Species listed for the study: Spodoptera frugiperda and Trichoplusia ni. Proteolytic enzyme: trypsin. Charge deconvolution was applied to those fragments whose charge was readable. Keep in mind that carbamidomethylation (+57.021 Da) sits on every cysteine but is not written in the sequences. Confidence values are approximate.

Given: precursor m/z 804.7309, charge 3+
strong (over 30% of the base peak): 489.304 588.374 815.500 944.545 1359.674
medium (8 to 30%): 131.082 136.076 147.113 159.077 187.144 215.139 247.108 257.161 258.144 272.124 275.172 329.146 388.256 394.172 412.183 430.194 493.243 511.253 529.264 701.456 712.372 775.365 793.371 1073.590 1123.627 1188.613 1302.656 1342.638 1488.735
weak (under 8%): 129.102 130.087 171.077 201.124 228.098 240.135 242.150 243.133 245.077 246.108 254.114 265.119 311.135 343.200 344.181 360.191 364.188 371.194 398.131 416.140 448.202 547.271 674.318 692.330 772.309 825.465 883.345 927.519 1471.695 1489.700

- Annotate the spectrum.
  {"y1 +K": 147.113, "y2 +Q": 275.172, "y3 +L": 388.256, "y4 +T": 489.304, "y5 +V": 588.374, "y6 +L": 701.456, "y7 +N": 815.500, "y8 +E": 944.545, "y9 +E": 1073.590, "y10 +D": 1188.613, "y11 +N": 1302.656, "y12 +G": 1359.674, "b2 +SA": 159.077, "b3 +S": 246.108, "b5 +TT": 448.202, "b6 +V": 547.271, "y1-H2O": 129.102, "y1-NH3": 130.087, "y2-H2O": 257.161, "y2-NH3": 258.144, "y8-NH3": 927.519, "y12-NH3": 1342.638, "y13-NH3": 1471.695, "b3-H2O": 228.098, "b4-H2O": 329.146, "b5-H2O": 430.194, "b6-H2O": 529.264, "b7-H2O": 692.330, "b8-H2O": 793.371, "a2": 131.082, "internal TL-CO": 187.144, "internal TV": 201.124, "internal TL": 215.139, "internal LQ": 242.150, "internal LE": 243.133, "internal DE": 245.077, "internal YT-H2O": 247.108, "internal YT": 265.119, "internal TLQ": 343.200, "internal TLE": 344.181, "internal TVY": 364.188, "internal EGND": 416.140, "Imm-Y": 136.076}

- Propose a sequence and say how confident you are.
  SASTTVYTLEGNDEENLVTLQK (confident, 99%)

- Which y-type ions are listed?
  y1, y2, y3, y4, y5, y6, y7, y8, y9, y10, y11 and y12.